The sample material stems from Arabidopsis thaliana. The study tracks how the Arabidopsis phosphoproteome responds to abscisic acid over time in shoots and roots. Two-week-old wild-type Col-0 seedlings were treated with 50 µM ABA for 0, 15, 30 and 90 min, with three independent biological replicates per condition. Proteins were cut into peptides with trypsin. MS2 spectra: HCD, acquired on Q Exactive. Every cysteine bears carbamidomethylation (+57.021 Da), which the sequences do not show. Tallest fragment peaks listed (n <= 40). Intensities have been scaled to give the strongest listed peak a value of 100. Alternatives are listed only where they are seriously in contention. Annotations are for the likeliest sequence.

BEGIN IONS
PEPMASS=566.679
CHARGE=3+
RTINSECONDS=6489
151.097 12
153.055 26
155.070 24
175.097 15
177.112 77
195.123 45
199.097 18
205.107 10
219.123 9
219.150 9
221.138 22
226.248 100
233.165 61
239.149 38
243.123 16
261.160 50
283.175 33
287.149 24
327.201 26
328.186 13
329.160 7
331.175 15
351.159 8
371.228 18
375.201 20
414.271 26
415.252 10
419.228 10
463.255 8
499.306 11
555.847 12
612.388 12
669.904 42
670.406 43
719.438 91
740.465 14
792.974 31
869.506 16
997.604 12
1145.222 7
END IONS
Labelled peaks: 414.271 y4, 740.465 y8, 869.506 y9 +E, 997.604 y10 +K, 499.306 y10++, 555.847 y11++ +L, 612.388 y12++ +I, 669.904 y13++ +D, 719.438 y14++ +V, 792.974 y15++ +F, 261.160 b2 +LF, 233.165 a2, 327.201 int(GGVL), 328.186 int(VDI), 371.228 int(LKE), 670.406 y13++ isotope
Matches:
1. LFVDILKEGGVLPGIK (prob. 99%)
Elemental formula: C81H136N18O21 | Theoretical neutral mass: 1697.0127 Da | Precursor neutral mass: 1697.015 Da | Residues whose order the peaks leave open: G9-L12, P13-K16